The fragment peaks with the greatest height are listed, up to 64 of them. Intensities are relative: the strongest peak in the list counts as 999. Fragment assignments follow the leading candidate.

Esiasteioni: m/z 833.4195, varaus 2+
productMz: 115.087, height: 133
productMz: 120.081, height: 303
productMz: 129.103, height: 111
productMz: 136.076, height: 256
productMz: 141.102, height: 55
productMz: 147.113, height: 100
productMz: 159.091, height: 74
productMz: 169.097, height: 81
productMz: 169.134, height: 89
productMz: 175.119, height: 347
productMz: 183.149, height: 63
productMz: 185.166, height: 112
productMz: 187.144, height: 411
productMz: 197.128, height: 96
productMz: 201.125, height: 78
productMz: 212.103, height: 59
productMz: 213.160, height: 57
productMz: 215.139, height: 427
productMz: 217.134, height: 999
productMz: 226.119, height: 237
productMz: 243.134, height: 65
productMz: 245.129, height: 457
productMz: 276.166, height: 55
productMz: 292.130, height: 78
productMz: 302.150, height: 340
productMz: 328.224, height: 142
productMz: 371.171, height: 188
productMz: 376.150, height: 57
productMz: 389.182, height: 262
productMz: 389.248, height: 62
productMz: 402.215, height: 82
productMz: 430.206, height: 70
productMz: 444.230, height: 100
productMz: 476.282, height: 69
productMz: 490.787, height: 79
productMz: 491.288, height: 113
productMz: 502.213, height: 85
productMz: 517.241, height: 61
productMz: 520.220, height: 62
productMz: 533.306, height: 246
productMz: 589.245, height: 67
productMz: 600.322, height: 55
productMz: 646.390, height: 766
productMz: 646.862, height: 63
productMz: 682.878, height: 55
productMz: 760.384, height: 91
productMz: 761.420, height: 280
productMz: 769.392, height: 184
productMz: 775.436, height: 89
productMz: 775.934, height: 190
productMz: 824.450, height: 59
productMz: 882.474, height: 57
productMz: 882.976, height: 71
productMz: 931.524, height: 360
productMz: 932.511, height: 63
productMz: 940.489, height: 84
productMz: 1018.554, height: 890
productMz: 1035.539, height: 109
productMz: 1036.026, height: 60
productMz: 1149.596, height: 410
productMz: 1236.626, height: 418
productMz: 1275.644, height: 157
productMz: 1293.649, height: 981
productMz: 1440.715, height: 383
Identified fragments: 120.081 [Imm-F], 141.102 [AP-CO internal], 169.097 [AP internal], 175.119 [y1], 187.144 [LT-CO internal], 197.128 [LT-H2O internal], 201.125 [SL internal], 215.139 [LT internal], 217.134 [PF-CO internal], 226.119 [b3], 245.129 [PF internal], 276.166 [y2], 292.130 [FGS internal], 302.150 [PFG internal], 389.182 [PFGS internal], 389.248 [y3], 402.215 [a5], 430.206 [b5], 476.282 [y4], 517.241 [b6], 520.220 [PFGSM internal], 533.306 [y5], 646.390 [y6], 760.384 [y15-H2O++], 761.420 [y7], 769.392 [y15++], 931.524 [y9], 1018.554 [y10], 1149.596 [y11], 1236.626 [y12], 1275.644 [y13-H2O], 1293.649 [y13], 1440.715 [y14]
Peptide call: GAPFGSMSVADLGSLTR (confidence 99%)
Mods: none
Formula: C71H116N20O24S
Mass error: +3.1 ppm
Matched intensity: 77%
Bonds covered: 14 of 16
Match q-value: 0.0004
Protein match: Paramyosin (unc-15, P10567)
Residues: 21-37
Taxon: Caenorhabditis elegans
Cleavage: one end was not made by the enzyme
Stretches of unproven order: G1-A2, V9-A10

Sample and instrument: Species listed for the study: Caenorhabditis elegans and Homo sapiens. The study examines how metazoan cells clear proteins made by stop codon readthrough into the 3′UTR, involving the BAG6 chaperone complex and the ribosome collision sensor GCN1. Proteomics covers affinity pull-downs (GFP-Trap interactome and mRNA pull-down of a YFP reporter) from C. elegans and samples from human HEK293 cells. Cleavage enzyme: trypsin. Mass spectrometer: Q Exactive HF. Fragmentation method: HCD.